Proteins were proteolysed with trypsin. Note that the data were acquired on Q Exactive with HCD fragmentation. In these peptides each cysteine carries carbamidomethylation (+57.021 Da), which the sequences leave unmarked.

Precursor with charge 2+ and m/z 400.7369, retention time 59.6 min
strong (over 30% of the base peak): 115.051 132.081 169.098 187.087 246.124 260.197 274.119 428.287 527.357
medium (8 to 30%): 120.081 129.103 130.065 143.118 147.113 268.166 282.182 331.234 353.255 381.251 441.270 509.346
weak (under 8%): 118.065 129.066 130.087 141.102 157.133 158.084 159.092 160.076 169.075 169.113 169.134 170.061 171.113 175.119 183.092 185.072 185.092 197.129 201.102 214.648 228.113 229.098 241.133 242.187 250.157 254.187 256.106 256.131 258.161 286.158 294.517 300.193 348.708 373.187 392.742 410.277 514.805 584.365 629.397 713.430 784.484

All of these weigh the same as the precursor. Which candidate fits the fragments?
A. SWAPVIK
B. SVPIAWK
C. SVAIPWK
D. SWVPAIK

D
b and y ions that find a matching peak: 5 for A, 2 for B, 2 for C and 9 for D.

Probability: 99%
Fragment matches: 129.103 [y1-18], 130.087 [y1-17], 141.102 [int. PA-28], 147.113 [y1], 159.092 [imm. W], 169.098 [int. PA], 169.134 [int. VP-28], 197.129 [int. VP], 214.648 [y4^2], 242.187 [y2-18], 246.124 [a2], 256.106 [b2-18], 258.161 [int. WV-28], 260.197 [y2], 268.166 [int. VPA], 274.119 [b2], 282.182 [int. PAI], 286.158 [int. WV], 331.234 [y3], 348.708 [y6-17^2], 373.187 [b3], 381.251 [int. VPAI], 410.277 [y4-18], 428.287 [y4], 527.357 [y5], 713.430 [y6]